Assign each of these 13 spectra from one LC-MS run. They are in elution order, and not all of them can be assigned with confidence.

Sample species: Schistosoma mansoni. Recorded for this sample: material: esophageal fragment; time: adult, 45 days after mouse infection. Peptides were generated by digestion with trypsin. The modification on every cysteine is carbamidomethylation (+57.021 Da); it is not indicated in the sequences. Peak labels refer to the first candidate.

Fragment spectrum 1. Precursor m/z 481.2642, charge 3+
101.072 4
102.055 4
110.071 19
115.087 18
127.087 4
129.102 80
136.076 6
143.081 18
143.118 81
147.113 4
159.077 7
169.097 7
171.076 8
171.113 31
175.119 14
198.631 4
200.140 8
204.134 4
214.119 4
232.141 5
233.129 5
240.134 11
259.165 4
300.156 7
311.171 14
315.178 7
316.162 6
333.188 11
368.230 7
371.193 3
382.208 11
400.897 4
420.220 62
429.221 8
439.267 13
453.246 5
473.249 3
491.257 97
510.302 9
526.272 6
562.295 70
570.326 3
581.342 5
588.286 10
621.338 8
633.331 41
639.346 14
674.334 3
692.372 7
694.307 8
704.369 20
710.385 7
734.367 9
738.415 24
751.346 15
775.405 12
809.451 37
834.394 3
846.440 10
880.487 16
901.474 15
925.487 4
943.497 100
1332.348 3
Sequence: no reliable match
Precursor neutral mass: 1440.771 Da

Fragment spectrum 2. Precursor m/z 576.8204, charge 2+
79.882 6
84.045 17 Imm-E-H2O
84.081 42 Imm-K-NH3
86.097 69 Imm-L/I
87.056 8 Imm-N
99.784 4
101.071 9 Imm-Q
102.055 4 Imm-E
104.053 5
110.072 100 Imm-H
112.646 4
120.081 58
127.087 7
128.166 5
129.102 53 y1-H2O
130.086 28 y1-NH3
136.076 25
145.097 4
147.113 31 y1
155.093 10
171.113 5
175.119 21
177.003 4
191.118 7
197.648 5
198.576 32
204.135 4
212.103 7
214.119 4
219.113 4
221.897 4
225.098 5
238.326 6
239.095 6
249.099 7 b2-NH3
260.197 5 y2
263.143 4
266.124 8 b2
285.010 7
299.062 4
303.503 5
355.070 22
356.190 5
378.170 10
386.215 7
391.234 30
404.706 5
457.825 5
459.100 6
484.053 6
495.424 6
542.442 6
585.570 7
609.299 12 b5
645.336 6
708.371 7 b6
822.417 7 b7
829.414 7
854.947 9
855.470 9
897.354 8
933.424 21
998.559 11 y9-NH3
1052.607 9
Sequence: HQETIVNALK (prob. 80%)
Precursor neutral mass: 1151.626 Da

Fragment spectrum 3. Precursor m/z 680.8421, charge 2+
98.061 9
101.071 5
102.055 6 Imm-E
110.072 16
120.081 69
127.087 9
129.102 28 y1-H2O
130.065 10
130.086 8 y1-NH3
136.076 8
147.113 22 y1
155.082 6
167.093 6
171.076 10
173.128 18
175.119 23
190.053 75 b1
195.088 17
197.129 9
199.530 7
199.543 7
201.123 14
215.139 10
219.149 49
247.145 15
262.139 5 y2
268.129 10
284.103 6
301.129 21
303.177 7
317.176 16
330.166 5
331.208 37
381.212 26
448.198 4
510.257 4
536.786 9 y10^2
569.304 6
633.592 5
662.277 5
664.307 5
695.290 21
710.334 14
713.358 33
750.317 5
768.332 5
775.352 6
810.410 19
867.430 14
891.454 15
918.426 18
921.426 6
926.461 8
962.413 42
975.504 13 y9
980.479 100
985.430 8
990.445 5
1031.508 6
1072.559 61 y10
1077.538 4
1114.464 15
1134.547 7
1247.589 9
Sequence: [Acetyl]-M[Oxidation]VPGATNKLEDK (prob. 60%)
Precursor neutral mass: 1359.670 Da
Looks chimeric with: FVEGAM[Oxidation]AEEYAK (2+, m/z 680.81): 247.145 b2; 381.212 y3; 510.257 y4; 710.334 y6; 985.430 y9; 1114.464 y10

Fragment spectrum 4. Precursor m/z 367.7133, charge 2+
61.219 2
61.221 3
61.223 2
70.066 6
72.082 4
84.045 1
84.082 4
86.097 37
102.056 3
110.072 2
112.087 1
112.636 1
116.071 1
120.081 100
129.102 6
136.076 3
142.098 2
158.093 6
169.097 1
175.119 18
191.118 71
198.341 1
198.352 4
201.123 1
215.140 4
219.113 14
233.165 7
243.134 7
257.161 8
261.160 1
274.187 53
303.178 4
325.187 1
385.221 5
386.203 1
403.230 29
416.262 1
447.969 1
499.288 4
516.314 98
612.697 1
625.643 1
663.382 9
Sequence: unidentified
Precursor neutral mass: 733.412 Da

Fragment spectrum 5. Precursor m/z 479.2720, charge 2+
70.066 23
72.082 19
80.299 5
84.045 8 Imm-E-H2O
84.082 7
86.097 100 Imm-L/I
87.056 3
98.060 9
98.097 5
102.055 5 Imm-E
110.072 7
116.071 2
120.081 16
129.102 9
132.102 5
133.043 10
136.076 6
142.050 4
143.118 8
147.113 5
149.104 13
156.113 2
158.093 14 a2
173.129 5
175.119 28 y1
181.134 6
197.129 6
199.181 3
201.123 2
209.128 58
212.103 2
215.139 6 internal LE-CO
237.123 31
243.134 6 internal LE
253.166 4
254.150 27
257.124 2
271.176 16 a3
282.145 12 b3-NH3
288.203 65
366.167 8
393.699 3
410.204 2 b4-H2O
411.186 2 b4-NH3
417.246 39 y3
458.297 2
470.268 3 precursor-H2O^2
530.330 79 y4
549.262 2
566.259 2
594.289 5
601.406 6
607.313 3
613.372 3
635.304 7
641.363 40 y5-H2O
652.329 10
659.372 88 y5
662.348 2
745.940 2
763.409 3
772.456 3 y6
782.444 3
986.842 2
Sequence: GQLEILER (prob. 25%) / GQLIELER (prob. 10%)
These differ by one swap of neighbours.
Precursor neutral mass: 956.529 Da

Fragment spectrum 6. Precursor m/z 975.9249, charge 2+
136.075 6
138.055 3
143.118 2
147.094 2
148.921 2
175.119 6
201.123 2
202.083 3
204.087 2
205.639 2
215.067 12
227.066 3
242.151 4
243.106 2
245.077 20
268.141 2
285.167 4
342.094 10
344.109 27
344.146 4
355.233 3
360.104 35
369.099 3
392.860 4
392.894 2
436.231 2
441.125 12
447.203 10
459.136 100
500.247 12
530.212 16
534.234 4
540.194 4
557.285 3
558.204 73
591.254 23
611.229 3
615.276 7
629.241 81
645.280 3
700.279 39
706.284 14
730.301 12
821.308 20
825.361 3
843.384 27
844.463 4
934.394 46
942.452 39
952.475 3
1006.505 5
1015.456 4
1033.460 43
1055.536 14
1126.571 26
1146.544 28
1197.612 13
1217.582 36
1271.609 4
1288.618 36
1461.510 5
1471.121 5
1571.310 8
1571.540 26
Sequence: no reliable match
Precursor neutral mass: 1949.835 Da

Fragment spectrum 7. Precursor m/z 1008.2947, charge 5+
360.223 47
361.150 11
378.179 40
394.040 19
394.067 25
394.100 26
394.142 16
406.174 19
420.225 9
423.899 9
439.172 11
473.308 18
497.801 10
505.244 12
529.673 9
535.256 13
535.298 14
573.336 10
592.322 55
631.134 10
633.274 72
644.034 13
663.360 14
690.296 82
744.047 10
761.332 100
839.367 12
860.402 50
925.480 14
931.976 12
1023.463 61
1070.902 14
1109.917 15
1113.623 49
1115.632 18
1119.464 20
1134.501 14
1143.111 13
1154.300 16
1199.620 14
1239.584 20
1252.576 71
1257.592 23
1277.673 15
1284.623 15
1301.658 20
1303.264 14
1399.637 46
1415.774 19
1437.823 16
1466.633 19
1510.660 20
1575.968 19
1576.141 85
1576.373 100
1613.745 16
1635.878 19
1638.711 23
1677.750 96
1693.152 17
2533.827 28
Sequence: unidentified
Precursor neutral mass: 5036.437 Da

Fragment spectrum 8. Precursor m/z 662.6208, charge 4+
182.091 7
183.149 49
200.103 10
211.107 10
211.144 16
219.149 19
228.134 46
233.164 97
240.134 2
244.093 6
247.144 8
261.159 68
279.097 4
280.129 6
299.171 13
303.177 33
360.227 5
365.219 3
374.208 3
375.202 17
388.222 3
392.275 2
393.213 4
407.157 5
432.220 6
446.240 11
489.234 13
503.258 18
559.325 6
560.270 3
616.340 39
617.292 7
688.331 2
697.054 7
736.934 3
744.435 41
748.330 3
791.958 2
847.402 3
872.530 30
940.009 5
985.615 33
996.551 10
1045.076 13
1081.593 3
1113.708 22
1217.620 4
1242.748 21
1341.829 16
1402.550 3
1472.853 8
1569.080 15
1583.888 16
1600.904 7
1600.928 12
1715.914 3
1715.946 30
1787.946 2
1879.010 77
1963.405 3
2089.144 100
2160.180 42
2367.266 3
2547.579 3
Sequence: none found
Precursor neutral mass: 2646.454 Da

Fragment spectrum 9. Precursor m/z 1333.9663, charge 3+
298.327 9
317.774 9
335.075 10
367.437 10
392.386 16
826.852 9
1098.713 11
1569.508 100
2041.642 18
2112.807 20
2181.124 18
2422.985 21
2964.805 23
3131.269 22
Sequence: unidentified
Precursor neutral mass: 3998.877 Da

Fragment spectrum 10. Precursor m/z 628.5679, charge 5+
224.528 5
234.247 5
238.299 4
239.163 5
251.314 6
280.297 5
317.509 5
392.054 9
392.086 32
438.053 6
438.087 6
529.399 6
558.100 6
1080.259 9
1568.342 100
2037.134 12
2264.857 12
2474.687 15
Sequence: unassigned
Precursor neutral mass: 3137.803 Da

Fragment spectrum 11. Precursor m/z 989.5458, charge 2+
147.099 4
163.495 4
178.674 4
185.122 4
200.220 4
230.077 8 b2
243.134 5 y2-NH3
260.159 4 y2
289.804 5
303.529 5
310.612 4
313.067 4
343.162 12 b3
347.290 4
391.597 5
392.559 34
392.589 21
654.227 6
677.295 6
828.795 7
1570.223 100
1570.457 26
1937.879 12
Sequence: DNLIVPIAGAVDGAVIEAQI (prob. 60%)
Precursor neutral mass: 1977.077 Da

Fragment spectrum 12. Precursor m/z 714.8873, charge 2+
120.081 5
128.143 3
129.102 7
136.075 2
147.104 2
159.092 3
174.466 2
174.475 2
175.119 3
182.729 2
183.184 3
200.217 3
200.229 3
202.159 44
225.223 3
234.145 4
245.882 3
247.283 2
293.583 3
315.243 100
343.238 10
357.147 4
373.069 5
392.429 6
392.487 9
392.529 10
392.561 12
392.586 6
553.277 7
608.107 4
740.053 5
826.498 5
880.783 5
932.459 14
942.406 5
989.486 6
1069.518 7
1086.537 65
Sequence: no peptide assigned
Precursor neutral mass: 1427.760 Da

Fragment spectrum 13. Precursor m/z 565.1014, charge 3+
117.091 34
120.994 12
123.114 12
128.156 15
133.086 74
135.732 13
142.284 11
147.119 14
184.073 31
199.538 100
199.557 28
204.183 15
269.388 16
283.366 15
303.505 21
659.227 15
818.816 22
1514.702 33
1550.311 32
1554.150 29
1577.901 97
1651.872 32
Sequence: not identified
Precursor neutral mass: 1692.282 Da